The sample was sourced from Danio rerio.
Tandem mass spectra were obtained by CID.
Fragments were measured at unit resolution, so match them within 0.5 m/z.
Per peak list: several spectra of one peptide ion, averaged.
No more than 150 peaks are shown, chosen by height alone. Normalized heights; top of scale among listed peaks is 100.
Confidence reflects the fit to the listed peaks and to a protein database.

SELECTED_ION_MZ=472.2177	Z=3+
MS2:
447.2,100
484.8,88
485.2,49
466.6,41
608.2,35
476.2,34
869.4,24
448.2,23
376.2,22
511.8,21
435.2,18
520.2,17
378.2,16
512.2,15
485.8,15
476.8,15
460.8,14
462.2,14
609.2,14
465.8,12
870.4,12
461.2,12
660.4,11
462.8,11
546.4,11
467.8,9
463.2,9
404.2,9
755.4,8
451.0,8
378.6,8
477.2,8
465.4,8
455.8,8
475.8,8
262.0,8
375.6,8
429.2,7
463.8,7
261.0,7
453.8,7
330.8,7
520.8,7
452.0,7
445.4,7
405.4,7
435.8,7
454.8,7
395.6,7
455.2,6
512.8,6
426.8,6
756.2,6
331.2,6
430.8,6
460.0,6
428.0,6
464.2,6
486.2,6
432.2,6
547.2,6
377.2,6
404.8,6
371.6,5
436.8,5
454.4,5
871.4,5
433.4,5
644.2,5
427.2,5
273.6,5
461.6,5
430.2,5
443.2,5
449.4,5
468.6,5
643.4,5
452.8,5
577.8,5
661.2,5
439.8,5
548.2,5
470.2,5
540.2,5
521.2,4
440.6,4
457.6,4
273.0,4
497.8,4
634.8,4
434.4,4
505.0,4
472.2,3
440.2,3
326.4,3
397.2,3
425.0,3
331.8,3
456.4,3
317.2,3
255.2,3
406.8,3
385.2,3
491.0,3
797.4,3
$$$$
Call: HYSGYFNVADNK, probability 99%
Molecular formula: C64H87N17O20
Theoretical neutral mass: 1413.6313 Da
Bond coverage: 5 of 11
Residues whose order the peaks leave open: H1-Y5, D10-K12
Fragment ions:
y3: 376.2
y4: 447.2
y5: 546.4
y6: 660.4
y7 2+: 404.2
b5: 608.2
b6: 755.4
b6 2+: 378.2
b7: 869.4
b7 2+: 435.2
b8 2+: 484.8
b9 2+: 520.2
b8-H2O 2+ or b8-NH3 2+: 476.2
precursor-H2O 3+: 466.6
y3 13C: 377.2
y4 13C: 448.2
b5 13C: 609.2
b7 13C: 870.4